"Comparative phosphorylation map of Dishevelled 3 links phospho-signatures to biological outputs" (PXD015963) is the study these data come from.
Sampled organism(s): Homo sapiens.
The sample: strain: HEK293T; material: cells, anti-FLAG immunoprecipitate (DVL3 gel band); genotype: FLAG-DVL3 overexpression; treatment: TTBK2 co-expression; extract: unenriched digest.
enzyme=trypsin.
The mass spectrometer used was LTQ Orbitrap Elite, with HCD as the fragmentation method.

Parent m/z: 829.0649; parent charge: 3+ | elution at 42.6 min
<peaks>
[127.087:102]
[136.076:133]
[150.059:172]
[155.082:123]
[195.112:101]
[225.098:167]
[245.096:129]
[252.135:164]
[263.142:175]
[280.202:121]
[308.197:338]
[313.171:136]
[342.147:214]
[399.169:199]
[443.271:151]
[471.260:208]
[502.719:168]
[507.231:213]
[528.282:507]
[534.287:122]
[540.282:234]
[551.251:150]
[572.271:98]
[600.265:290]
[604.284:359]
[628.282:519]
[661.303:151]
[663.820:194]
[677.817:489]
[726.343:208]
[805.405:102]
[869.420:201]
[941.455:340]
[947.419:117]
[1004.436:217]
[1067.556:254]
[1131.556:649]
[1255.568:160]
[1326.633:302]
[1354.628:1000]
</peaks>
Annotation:
150.059 y1
263.142 y2
507.231 y4
604.284 y5
661.303 y6
1131.556 y10
225.098 b2
600.265 b5
947.419 b8
1004.436 b9
502.719 b9²⁺
551.251 b10²⁺
1255.568 b12
628.282 b12²⁺
1354.628 b13
677.817 b13²⁺
726.343 b14²⁺
941.455 b18²⁺
540.282 y5-CH4SO
1067.556 y10-CH4SO
572.271 a5
1326.633 a13
127.087 internal GP-CO
155.082 internal GP
195.112 internal PP
245.096 internal PM[+15.9949]
252.135 internal GPP
308.197 internal PPL
342.147 internal PPM[+15.9949]
399.169 internal GPPM[+15.9949]
471.260 internal PPLY
528.282 internal PPLYG
136.076 Y immonium
Best match: SHHTHPSYGPPGVPPLYGPPM[+15.9949]LM (confidence 0.95)
PTMs: oxidation on M21 | Elemental formula: C114H165N29O30S2 | Calculated monoisotopic mass: 2484.1719 Da | Explained intensity: 89% | From protein: Segment polarity protein dishevelled homolog DVL-3 (DVL3, Q92997) | Species: Homo sapiens | Measured neutral mass: 2484.173 Da | Specificity: one end was not made by the enzyme | Residues whose order the peaks leave open: S1-H2, H3-H5, P6-Y8, P11-G12, P15-Y17, P20-M21